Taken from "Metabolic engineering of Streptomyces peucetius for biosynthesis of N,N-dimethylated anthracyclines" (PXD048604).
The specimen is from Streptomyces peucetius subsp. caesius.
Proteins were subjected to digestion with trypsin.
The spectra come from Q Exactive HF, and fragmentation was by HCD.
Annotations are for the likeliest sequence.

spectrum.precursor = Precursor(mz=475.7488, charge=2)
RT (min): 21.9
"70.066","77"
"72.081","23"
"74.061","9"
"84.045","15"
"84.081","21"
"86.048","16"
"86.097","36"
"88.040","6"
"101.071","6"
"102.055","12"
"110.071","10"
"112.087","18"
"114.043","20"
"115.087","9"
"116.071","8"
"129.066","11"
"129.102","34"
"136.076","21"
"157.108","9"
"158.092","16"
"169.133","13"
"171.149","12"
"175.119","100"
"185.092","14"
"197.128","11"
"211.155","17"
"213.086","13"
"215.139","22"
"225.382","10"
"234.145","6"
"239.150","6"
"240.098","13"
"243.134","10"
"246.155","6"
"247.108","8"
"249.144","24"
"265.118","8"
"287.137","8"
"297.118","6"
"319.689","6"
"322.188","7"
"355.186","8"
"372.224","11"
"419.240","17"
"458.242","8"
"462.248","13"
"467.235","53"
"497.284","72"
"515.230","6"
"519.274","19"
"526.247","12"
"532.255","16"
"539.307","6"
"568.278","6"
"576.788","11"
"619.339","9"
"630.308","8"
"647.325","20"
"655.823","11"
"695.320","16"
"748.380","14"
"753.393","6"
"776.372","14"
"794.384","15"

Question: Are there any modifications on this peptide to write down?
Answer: No, there is none to report.

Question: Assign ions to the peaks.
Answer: y1 (175.119) | y4 (532.255) | y5 (695.320) | y6 (794.384) | b3 (419.240) | b5 (647.325) | b6 (776.372) | y1-H2O (157.108) | y1-NH3 (158.092) | y2-NH3 (287.137) | y4-NH3 (515.230) | b2-NH3 (239.150) | b5-NH3 (630.308) | a5 (619.339) | a6 (748.380) | prec-NH3(2+) (467.235) | imm(P) (70.066) | imm(V) (72.081) | imm(E-H2O) (84.045) | imm(E) (102.055) | imm(R-NH3) (112.087) | imm(Y) (136.076)

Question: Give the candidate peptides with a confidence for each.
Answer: {"RVYPMER": 0.99}

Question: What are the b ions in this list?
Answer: b3, b5 and b6.

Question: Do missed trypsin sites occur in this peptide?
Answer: Count: 1. Location: after R1.

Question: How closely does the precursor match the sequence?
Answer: With a calculated m/z of 475.7475, the error comes to +2.8 ppm.

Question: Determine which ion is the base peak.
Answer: What appears at m/z 175.119 is y1, namely the last residue (R), charge 1+.